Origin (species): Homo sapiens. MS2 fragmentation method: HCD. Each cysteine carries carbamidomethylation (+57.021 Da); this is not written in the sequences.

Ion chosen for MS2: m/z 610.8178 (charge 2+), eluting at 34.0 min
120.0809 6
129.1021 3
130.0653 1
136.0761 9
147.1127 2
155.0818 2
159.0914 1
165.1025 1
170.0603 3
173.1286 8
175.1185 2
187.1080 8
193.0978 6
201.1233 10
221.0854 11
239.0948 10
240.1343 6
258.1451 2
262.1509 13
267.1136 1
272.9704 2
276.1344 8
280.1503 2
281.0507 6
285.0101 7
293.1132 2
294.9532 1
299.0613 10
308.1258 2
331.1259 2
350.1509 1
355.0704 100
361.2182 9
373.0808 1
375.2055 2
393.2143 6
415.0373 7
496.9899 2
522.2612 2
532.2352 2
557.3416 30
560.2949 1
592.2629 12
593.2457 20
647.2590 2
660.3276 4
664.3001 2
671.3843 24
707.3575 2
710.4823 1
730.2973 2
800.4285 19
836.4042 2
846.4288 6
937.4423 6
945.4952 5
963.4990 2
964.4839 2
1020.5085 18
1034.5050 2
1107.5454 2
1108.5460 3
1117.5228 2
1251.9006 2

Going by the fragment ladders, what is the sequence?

The 2+ precursor ion, m/z 610.8178, has neutral mass 1219.621 Da.

y series, C-terminal end first, starting from the mass of water plus a proton (19.018):
y1 175.1185: +156.1007 = R
y2 262.1509: +87.0324 = S
y3 361.2182: +99.0673 = V
y5 557.3416: +196.1234 = possibly P + V
y6 671.3843: +114.0427 = N
y7 800.4285: +129.0442 = E
y8 963.4990: +163.0705 = Y
y9 1020.5085: +57.0095 = G
y10 1107.5454: +87.0369 = S
Subtract the last y ion from the whole peptide (MH+): 113.08 = L/I

From a start of one proton (1.007), the b ions read from the N-terminal end:
b2 201.1233: +200.1160 = possibly L/I + S, or T + V
b3 258.1451: +57.0218 = G
b 664.3001: +406.1550 = a gap that this step does not resolve

From these steps alone: LSGYEN(196.1234 Da)VSR. L is written for L/I.

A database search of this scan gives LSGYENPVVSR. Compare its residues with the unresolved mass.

PV accounts for the 196.1234 gap (calc. 196.121).
The peptide's calculated mass is 1219.620 Da.

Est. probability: 99%
Fragment matches: {"175.1185": "y1", "262.1509": "y2", "361.2182": "y3", "557.3416": "y5", "671.3843": "y6", "800.4285": "y7", "963.4990": "y8", "1020.5085": "y9", "1107.5454": "y10", "201.1233": "b2", "258.1451": "b3", "664.3001": "b6", "240.1343": "b3-H2O", "532.2352": "b5-H2O", "173.1286": "a2", "308.1258": "SGY internal", "136.0761": "immonium Y", "1108.5460": "y10 13C"}